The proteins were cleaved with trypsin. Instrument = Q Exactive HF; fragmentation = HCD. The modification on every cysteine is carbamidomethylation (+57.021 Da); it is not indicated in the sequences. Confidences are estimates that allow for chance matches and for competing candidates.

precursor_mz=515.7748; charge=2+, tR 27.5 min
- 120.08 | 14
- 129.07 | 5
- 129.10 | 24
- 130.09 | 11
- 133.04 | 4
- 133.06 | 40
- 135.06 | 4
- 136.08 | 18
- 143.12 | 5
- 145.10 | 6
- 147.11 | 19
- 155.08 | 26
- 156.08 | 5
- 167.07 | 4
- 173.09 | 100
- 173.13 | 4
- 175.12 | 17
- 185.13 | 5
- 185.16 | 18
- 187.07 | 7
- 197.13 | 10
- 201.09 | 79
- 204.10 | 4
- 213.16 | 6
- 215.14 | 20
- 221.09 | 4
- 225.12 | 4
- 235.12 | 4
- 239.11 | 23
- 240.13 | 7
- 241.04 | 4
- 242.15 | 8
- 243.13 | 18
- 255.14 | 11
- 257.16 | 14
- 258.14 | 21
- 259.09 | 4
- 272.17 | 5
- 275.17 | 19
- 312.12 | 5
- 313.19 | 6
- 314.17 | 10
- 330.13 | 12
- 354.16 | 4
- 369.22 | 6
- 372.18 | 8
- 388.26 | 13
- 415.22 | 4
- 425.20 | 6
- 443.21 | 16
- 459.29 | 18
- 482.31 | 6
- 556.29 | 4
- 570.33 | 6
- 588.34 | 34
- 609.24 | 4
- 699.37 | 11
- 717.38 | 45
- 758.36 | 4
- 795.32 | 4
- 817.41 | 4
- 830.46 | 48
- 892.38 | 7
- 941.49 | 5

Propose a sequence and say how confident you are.
1) AELEEALQK (confident)

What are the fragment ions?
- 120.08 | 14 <?>
- 129.07 | 5 <?>
- 129.10 | 24 <y1-H2O>
- 130.09 | 11 <y1-NH3>
- 133.04 | 4 <?>
- 133.06 | 40 <?>
- 135.06 | 4 <?>
- 136.08 | 18 <?>
- 143.12 | 5 <?>
- 145.10 | 6 <?>
- 147.11 | 19 <y1>
- 155.08 | 26 <?>
- 156.08 | 5 <?>
- 167.07 | 4 <?>
- 173.09 | 100 <a2>
- 173.13 | 4 <?>
- 175.12 | 17 <?>
- 185.13 | 5 <int. AL>
- 185.16 | 18 <?>
- 187.07 | 7 <?>
- 197.13 | 10 <?>
- 201.09 | 79 <b2>
- 204.10 | 4 <?>
- 213.16 | 6 <?>
- 215.14 | 20 <int. EL-CO>
- 221.09 | 4 <?>
- 225.12 | 4 <int. EL-H2O>
- 235.12 | 4 <?>
- 239.11 | 23 <?>
- 240.13 | 7 <?>
- 241.04 | 4 <?>
- 242.15 | 8 <int. LQ>
- 243.13 | 18 <int. EL>
- 255.14 | 11 <?>
- 257.16 | 14 <y2-H2O>
- 258.14 | 21 <y2-NH3>
- 259.09 | 4 <int. EE>
- 272.17 | 5 <?>
- 275.17 | 19 <y2>
- 312.12 | 5 <int. EEA-H2O>
- 313.19 | 6 <int. ALQ>
- 314.17 | 10 <b3>
- 330.13 | 12 <int. EEA>
- 354.16 | 4 <int. ELE-H2O>
- 369.22 | 6 <?>
- 372.18 | 8 <int. ELE>
- 388.26 | 13 <y3>
- 415.22 | 4 <a4>
- 425.20 | 6 <b4-H2O>
- 443.21 | 16 <b4>
- 459.29 | 18 <y4>
- 482.31 | 6 <?>
- 556.29 | 4 <?>
- 570.33 | 6 <y5-H2O>
- 588.34 | 34 <y5>
- 609.24 | 4 <?>
- 699.37 | 11 <y6-H2O>
- 717.38 | 45 <y6>
- 758.36 | 4 <?>
- 795.32 | 4 <?>
- 817.41 | 4 <?>
- 830.46 | 48 <y7>
- 892.38 | 7 <?>
- 941.49 | 5 <y8-H2O>

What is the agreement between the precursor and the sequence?
theoretical_mz=515.7744; error=+0.8 ppm.

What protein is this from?
Keratin, type II cytoskeletal 5 (KRT5, P13647), residues 433 to 441 (other genes whose proteins hold it: 1).

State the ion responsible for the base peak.
What appears at m/z 173.09 is a2, namely the first 2 residues (AE), charge 1+, minus CO.